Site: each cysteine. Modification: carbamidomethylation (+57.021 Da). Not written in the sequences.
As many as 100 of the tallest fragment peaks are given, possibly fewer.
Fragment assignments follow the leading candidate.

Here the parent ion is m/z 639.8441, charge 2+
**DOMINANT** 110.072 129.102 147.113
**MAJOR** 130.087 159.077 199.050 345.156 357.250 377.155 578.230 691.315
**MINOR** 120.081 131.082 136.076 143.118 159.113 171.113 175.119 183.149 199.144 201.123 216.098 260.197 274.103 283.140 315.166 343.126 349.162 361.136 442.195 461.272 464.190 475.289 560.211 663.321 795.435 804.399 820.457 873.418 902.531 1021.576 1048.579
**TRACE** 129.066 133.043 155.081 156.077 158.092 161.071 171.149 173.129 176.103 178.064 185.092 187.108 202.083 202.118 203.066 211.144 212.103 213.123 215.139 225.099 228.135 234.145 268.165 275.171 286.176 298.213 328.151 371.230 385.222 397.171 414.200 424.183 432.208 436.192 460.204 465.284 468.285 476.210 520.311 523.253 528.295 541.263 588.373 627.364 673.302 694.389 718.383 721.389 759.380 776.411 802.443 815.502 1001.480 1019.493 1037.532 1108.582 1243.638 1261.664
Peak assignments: 110.07 imm H, 129.10 y1-H2O+, 130.09 y1-NH3+, 147.11 y1+, 212.10 a2+, 260.20 y2+, 286.18 y5-NH3++, 315.17 internal-SNL, 349.16 a3+, 371.23 y3-NH3+, 377.16 b3+, 436.19 a4+, 464.19 b4+, 475.29 y4+, 578.23 b5+, 588.37 y5+, 663.32 a6+, 673.30 b6-H2O+, 691.32 b6+, 776.41 a7+, 804.40 b7+, 815.50 y7+, 873.42 b8-H2O+, 902.53 y8+, 1001.48 b9-H2O+, 1019.49 b9+, 1021.58 y9-H2O+
Top candidate: (-17.03)-QQHSNLISQIK
Confidence: firm, 99%
Mods: cyclisation to pyroglutamate on the N-terminus
Molecular formula: C55H91N17O18
Precursor mass error: +0.7 ppm
Share of listed intensity explained: 45%
Bond coverage: 7 of 10
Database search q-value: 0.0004
Residues whose order the peaks leave open: Q1-H3, S8-Q9

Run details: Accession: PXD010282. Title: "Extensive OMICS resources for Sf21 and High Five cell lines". The study's record names Spodoptera frugiperda and Trichoplusia ni. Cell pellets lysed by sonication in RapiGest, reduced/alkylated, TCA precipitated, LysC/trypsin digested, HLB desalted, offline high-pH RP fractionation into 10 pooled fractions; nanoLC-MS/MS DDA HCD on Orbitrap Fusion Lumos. Conditions of this sample: strain: Sf21; material: cells; extract: tryptic peptides, high pH reversed-phase prefractionated; method: MaxQuant Andromeda peak list, HCD FTMS. The digestion used trypsin. Fragments with a clear isotope pattern were recalculated as singly charged ions.